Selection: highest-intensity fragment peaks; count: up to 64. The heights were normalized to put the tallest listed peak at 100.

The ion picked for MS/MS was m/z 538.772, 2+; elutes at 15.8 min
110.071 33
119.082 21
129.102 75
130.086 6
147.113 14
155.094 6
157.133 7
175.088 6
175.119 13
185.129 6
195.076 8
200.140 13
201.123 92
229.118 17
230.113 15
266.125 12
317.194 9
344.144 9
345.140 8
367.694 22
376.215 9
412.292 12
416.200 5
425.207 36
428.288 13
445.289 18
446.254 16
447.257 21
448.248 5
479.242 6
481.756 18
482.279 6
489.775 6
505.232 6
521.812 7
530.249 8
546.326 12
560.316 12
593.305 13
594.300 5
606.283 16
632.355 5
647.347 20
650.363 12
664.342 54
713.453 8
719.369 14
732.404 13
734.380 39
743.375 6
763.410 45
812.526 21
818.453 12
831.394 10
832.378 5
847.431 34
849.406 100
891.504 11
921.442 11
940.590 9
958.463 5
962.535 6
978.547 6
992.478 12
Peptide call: TQDWVATQK
Confidence: 90%
Molecular formula: C47H73N13O16
Intensity explained: 20%
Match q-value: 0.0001
From protein: Ribosomal L11 methyltransferase (Amuc_1619, B2ULZ5)
Location: 66-74
Organism: Akkermansia muciniphila
Identified fragments:
110.071 33 ?
119.082 21 ?
129.102 75 y1-18
130.086 6 y1-17
147.113 14 y1
155.094 6 ?
157.133 7 ?
175.088 6 ?
175.119 13 ?
185.129 6 ?
195.076 8 ?
200.140 13 ?
201.123 92 ?
229.118 17 ?
230.113 15 b2
266.125 12 ?
317.194 9 ?
344.144 9 ?
345.140 8 b3
367.694 22 ?
376.215 9 y3
412.292 12 ?
416.200 5 ?
425.207 36 ?
428.288 13 ?
445.289 18 ?
446.254 16 ?
447.257 21 y4
448.248 5 ?
479.242 6 y8-18^2
481.756 18 ?
482.279 6 ?
489.775 6 ?
505.232 6 ?
521.812 7 ?
530.249 8 ?
546.326 12 y5
560.316 12 ?
593.305 13 ?
594.300 5 ?
606.283 16 ?
632.355 5 ?
647.347 20 ?
650.363 12 ?
664.342 54 ?
713.453 8 ?
719.369 14 ?
732.404 13 y6
734.380 39 ?
743.375 6 ?
763.410 45 ?
812.526 21 ?
818.453 12 ?
831.394 10 ?
832.378 5 ?
847.431 34 y7
849.406 100 ?
891.504 11 ?
921.442 11 ?
940.590 9 ?
958.463 5 y8-17
962.535 6 ?
978.547 6 ?
992.478 12 ?
Probably co-isolated: IAKVAFEAAR, 2+, precursor 538.32. Ions: y1 175.119, b2 185.129, y3 317.194, b4 412.292, y5 593.305, y6 664.342, y7 763.410, y8 891.504, y9 962.535

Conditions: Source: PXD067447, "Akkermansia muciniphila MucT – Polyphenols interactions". organism=Akkermansia muciniphila ATCC BAA-835. The sample: strain: MucT (ATCC BAA-835); material: cells; medium: basal medium; treatment: vehicle control; time: 12 h. Proteins were cut into peptides with trypsin. Recorded with HCD fragmentation (instrument: Orbitrap Exploris 480).